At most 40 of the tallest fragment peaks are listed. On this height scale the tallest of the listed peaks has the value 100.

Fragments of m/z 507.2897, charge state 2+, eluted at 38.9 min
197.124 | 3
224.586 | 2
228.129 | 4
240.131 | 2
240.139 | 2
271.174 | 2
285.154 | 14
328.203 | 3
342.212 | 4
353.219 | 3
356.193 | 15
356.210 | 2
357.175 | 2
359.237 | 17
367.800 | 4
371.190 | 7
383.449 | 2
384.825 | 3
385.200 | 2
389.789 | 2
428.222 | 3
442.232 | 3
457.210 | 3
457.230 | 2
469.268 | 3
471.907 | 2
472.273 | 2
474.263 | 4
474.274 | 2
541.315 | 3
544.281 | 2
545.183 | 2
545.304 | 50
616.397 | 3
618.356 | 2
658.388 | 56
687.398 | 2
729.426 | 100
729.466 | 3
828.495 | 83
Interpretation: [Carbamidomethyl]-GAVAIADAIR
Confidence in the match: 70%
Alternative assignments: another sequence or form (30%)
Labelled peaks:
197.124 | 3 unassigned
224.586 | 2 unassigned
228.129 | 4 unassigned
240.131 | 2 unassigned
240.139 | 2 unassigned
271.174 | 2 y2-17
285.154 | 14 b3
328.203 | 3 unassigned
342.212 | 4 y3-17
353.219 | 3 unassigned
356.193 | 15 b4
356.210 | 2 y7-18^2
357.175 | 2 unassigned
359.237 | 17 y3
367.800 | 4 unassigned
371.190 | 7 internal AIAD
383.449 | 2 unassigned
384.825 | 3 unassigned
385.200 | 2 unassigned
389.789 | 2 unassigned
428.222 | 3 unassigned
442.232 | 3 unassigned
457.210 | 3 unassigned
457.230 | 2 unassigned
469.268 | 3 b5
471.907 | 2 unassigned
472.273 | 2 unassigned
474.263 | 4 y4
474.274 | 2 unassigned
541.315 | 3 unassigned
544.281 | 2 unassigned
545.183 | 2 unassigned
545.304 | 50 y5
616.397 | 3 unassigned
618.356 | 2 unassigned
658.388 | 56 y6
687.398 | 2 unassigned
729.426 | 100 y7
729.466 | 3 unassigned
828.495 | 83 y8

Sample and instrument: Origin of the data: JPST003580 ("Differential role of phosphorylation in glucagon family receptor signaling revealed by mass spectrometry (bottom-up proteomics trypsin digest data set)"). In terms of species, the sample is from Homo sapiens. Recorded for this sample: strain: FreeStyle 293-F; material: cells; treatment: GIP (1-42); dose: 1 µM; time: 10 min. The protease here was trypsin.